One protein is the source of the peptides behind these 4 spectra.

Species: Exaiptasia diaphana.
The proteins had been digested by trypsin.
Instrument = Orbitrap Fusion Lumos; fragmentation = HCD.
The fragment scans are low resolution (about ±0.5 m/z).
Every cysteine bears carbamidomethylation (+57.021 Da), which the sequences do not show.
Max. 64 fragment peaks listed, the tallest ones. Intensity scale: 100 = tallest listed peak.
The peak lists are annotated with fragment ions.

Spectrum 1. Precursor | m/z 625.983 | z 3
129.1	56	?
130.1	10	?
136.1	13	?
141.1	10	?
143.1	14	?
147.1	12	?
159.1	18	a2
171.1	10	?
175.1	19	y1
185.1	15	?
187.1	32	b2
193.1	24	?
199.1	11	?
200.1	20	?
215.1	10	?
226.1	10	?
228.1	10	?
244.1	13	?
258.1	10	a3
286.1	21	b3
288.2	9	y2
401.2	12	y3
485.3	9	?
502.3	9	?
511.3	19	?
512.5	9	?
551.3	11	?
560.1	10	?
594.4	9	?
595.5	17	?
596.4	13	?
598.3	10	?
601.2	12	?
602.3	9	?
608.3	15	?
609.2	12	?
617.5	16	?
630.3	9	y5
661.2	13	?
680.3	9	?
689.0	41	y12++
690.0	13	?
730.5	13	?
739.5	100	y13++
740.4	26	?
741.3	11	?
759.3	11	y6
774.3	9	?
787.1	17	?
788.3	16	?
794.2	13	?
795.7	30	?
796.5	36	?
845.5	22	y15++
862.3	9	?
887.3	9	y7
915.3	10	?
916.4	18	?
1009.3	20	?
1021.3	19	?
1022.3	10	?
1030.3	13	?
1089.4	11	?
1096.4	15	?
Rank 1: GEVITGETSDKENDLIR, 99%

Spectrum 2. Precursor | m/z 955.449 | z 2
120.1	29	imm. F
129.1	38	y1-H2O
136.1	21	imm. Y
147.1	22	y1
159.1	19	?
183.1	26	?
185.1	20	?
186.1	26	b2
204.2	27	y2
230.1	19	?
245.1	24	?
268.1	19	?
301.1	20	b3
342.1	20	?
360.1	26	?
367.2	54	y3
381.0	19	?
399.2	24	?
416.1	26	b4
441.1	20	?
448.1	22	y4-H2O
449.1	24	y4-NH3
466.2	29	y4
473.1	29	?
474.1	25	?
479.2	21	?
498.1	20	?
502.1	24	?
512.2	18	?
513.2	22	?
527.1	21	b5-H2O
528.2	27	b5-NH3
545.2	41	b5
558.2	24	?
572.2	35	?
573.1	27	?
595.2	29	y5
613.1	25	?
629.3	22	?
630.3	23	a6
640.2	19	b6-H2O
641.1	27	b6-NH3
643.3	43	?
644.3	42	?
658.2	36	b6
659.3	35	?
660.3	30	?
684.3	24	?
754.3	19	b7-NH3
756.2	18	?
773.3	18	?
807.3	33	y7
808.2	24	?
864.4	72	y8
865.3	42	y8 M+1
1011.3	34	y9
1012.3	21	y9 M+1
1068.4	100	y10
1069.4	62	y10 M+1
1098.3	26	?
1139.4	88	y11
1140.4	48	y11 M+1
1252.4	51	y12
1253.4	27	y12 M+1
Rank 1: ANDDEILAGFGPDEVYGK, 99%

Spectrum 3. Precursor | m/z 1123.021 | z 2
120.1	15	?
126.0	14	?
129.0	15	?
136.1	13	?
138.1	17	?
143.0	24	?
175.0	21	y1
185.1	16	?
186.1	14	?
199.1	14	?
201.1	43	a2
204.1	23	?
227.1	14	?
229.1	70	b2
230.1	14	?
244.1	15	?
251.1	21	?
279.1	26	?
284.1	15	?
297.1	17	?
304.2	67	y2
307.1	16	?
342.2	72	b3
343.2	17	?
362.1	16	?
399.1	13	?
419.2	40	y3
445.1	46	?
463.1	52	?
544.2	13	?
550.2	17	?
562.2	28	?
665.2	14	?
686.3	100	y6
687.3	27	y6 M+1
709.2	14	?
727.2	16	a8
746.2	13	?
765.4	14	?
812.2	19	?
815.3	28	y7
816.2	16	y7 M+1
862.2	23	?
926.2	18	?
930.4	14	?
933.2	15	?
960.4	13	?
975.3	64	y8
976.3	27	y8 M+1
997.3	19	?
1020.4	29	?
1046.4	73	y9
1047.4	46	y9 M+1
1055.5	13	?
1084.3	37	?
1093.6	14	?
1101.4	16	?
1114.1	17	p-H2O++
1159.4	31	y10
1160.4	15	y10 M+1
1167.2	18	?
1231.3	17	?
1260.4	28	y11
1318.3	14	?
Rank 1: DILLGGEGDDTLACEPAVDER, 99%

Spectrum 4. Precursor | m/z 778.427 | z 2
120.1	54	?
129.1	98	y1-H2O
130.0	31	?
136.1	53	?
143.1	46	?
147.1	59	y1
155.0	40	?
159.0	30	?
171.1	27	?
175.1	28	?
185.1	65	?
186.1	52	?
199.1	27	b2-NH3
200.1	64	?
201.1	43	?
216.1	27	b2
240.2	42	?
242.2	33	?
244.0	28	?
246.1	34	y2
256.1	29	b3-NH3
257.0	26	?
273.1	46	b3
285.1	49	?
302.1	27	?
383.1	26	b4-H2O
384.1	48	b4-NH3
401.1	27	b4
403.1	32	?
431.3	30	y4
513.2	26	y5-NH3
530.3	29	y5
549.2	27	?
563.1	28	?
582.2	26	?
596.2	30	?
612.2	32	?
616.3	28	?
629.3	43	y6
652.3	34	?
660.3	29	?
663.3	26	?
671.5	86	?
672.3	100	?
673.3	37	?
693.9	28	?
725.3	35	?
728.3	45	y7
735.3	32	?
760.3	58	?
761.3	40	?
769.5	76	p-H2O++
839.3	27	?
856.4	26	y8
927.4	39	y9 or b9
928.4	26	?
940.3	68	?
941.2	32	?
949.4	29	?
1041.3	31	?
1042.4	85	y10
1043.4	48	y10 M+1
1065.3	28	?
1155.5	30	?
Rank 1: QSGQIDAQVVVNAVK, 99%

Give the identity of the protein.
Calcium-binding protein (A0A913XUA3).